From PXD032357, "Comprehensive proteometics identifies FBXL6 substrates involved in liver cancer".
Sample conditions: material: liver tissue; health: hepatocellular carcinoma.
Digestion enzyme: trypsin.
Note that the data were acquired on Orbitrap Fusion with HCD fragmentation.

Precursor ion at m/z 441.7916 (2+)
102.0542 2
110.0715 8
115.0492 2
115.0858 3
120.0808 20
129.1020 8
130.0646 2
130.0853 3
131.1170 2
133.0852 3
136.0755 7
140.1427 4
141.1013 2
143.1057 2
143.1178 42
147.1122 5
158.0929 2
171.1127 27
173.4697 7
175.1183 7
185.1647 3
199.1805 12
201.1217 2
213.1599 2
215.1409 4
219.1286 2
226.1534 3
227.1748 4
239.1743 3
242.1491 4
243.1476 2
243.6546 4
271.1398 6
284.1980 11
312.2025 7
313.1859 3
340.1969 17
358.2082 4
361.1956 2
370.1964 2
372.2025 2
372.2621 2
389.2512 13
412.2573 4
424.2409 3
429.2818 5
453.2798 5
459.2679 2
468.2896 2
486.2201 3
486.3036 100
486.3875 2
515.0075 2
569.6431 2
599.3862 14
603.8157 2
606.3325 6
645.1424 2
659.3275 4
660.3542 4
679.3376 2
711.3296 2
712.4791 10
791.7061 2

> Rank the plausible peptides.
{"AVLLPK(gg)K": 0.99}

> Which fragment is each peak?
486.3036 → y3
143.1178 → a2
171.1127 → b2
340.1969 → int. PK(gg)
599.3862 → y4
389.2512 → y2
199.1805 → int. LL-CO
284.1980 → b3
712.4791 → y5
129.1020 → y1-H2O
312.2025 → int. PK(gg)-CO
147.1122 → y1
453.2798 → int. LPK(gg)
227.1748 → int. LL
130.0853 → y1-NH3
185.1647 → int. VL-CO
468.2896 → y3-H2O
213.1599 → int. VL

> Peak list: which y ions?
y1, y2, y3, y4 and y5.

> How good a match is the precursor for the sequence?
We calculate m/z 441.7922, so the error is -1.3 ppm.

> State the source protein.
Histone H2A type 1-B (H2ac4, C0HKE1), residues 114 to 120 (not unique: other genes encoding it, 11).

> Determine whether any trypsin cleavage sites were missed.
None were missed.